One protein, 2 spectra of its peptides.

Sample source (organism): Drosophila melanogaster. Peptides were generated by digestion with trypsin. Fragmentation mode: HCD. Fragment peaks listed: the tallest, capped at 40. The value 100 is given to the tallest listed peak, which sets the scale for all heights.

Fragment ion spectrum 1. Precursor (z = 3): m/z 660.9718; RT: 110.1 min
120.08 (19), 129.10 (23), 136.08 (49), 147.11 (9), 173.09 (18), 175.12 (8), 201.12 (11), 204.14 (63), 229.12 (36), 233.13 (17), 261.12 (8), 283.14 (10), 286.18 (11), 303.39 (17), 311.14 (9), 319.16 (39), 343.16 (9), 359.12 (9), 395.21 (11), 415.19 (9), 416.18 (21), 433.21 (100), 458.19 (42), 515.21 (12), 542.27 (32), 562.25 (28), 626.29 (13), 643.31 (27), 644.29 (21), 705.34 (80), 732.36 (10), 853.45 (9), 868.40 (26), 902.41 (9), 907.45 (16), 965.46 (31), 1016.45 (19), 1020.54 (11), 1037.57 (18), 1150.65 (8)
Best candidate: YGNKYFENPYYFYGR
Conf.: 99%
Not ruled out: none found
Interpreted peaks: 175.12 y1, 395.21 y3, 542.27 y4, 705.34 y5, 868.40 y6, 965.46 y7, 902.41 b7, 1016.45 b8, 120.08 imm. F, 136.08 imm. Y

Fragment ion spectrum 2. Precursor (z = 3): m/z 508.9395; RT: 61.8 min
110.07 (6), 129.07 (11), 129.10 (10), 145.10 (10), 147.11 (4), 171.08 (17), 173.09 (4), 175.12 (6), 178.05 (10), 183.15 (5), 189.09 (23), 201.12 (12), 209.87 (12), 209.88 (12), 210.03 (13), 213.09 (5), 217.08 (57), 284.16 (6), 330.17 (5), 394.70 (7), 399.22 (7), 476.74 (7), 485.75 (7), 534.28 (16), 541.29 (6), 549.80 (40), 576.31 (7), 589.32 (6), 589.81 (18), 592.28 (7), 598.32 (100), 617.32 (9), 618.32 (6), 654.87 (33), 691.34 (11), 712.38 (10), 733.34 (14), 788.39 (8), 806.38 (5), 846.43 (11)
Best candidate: TDLPPIRDGC(cam)RPK
Conf.: 99%
Not ruled out: none found
Interpreted peaks: 147.11 y1, 617.32 y5, 549.80 y9^2, 598.32 y10^2, 399.22 y10^3, 654.87 y11^2, 712.38 y12^2, 217.08 b2, 330.17 b3, 129.10 y1-H2O, 541.29 y9-NH3^2, 589.32 y10-H2O^2, 589.81 y10-NH3^2, 189.09 a2

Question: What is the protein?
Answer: NADH dehydrogenase [ubiquinone] 1 alpha subcomplex subunit 12 (ND-B17.2, Q9VQD7).

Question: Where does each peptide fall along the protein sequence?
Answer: YGNKYFENPYYFYGR (47-61), TDLPPIRDGCRPK (92-104).

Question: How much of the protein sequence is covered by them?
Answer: The coverage comes to 28 of 142 residues, or 20%.